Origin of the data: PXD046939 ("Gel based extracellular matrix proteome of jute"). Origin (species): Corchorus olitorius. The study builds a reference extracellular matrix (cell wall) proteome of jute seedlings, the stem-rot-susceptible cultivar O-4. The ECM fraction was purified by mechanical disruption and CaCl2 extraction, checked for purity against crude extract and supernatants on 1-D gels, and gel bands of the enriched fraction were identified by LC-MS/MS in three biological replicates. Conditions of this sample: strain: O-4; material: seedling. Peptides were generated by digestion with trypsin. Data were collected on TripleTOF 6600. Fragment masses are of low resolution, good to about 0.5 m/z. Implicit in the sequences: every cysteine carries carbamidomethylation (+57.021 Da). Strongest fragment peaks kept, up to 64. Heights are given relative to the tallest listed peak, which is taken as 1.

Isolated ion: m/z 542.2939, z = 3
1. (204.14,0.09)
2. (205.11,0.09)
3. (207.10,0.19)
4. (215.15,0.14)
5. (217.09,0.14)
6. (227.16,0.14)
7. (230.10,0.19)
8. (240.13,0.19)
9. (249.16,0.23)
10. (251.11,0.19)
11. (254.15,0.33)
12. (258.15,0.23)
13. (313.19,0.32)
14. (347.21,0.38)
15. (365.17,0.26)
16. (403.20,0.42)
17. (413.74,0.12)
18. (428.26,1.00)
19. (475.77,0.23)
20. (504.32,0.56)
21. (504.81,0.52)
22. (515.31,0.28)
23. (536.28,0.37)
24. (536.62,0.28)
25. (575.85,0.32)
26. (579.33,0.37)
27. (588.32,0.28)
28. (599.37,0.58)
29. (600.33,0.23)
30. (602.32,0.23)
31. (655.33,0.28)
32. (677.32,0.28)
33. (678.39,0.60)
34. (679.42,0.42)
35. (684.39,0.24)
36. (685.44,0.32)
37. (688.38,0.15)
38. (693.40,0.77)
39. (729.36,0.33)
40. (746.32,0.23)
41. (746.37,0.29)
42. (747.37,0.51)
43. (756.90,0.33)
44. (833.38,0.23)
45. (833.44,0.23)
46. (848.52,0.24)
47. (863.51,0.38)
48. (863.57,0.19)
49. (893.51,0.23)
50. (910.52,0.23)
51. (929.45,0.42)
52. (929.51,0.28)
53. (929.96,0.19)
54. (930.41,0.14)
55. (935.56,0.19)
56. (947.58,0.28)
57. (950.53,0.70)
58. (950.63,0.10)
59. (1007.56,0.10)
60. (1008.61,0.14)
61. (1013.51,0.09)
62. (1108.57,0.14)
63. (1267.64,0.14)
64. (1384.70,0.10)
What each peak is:
m/z 848.52: y8
m/z 684.39: y13^2
m/z 258.15: b2 +QE
m/z 515.31: b5 +GLS
m/z 313.19: y3-18
m/z 240.13: b2-18
m/z 929.51: b9-18
m/z 688.38: b13-18^2
m/z 230.10: a2
m/z 428.26: y4 or b4
m/z 599.37: y11^2 or b11^2
m/z 678.39: y6 or b6
m/z 947.58: y9 or b9
m/z 536.28: prec-18^3
Proposed peptide: QEGLSYVGLHIPVGR
Posterior probability: 98%
Modifications: none; Formula: C73H117N21O21; Theoretical neutral mass: 1623.8733 Da; Precursor error: -8.2 ppm; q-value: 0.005; Source protein: Ferredoxin--nitrite reductase, chloroplastic (COLO4_32650, A0A1R3GYZ6)